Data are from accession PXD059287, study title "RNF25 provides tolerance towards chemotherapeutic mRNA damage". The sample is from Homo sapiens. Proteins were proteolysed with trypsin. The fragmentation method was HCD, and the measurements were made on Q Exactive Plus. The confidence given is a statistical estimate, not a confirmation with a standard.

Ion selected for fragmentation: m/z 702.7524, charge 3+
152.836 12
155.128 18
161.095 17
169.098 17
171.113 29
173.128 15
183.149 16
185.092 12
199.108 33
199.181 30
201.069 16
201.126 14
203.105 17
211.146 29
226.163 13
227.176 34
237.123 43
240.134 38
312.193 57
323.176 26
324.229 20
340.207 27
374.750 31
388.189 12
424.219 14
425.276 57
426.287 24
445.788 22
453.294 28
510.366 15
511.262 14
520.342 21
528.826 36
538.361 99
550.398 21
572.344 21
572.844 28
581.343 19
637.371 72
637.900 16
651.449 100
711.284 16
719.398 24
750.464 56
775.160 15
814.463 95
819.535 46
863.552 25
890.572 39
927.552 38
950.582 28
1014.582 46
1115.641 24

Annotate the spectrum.
mz,ion
155.128,y1
169.098,int(PA)
171.113,a2
173.128,int(SL-CO)
183.149,int(PI-CO)
185.092,int(TT-H2O)
199.108,b2
199.181,int(II-CO)
201.126,int(SL)
203.105,int(TT)
211.146,int(PI)
226.163,y2
227.176,int(II)
240.134,int(PAA)
312.193,b3
323.176,y3-NH3
324.229,int(PII)
340.207,y3
425.276,b4
453.294,y4
510.366,a5
520.342,b5-H2O
538.361,b5
550.398,int(PIIII)
651.449,b6
719.398,y14-H2O 2+
750.464,y7-CH4SO
814.463,y7
819.535,b8
863.552,y8-CH4SO
890.572,b9
927.552,y8
950.582,y9-CH4SO
1014.582,y9
1115.641,y10

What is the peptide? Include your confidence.
TPIIIIPAATTSLITM[+15.9949]LNAK[+8.0142]
Estimated probability: 0.99